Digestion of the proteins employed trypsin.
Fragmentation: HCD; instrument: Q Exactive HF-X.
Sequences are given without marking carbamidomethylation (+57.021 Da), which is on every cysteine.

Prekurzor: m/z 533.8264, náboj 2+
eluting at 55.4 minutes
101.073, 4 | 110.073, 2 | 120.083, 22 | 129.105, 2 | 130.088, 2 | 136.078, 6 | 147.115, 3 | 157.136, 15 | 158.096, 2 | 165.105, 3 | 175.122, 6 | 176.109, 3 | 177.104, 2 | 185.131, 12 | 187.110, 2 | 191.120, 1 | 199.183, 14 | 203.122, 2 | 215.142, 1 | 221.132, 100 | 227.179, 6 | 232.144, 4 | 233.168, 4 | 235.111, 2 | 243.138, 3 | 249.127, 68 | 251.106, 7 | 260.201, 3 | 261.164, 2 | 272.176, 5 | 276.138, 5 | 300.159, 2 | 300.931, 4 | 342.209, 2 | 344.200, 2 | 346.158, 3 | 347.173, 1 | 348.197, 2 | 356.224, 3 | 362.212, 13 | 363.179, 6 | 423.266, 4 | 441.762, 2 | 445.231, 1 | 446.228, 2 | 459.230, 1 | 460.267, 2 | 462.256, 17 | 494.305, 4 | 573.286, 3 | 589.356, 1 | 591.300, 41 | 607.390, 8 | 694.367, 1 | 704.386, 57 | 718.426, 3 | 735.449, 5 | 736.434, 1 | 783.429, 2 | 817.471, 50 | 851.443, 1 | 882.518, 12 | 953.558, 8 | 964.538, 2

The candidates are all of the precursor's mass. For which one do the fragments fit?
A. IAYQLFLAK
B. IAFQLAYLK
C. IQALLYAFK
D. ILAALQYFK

Pick B, IAFQLAYLK.

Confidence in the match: secure, 99%
Interpreted peaks: 147.115 -> y1 +K | 260.201 -> y2 +L | 423.266 -> y3 +Y | 494.305 -> y4 +A | 607.390 -> y5 +L | 735.449 -> y6 +Q | 882.518 -> y7 +F | 441.762 -> y7++ | 953.558 -> y8 +A | 185.131 -> b2 +IA | 460.267 -> b4 +FQ | 129.105 -> y1-H2O | 130.088 -> y1-NH3 | 718.426 -> y6-NH3 | 157.136 -> a2 | 101.073 -> imm(Q) | 120.083 -> imm(F) | 136.078 -> imm(Y)
Likely also present: TFIIEVMGR (2+), giving 175.122 -> y1 | 232.144 -> y2 | 249.127 -> b2 | 362.212 -> b3 | 462.256 -> y4 | 591.300 -> y5 | 704.386 -> y6 | 817.471 -> y7 | 964.538 -> y8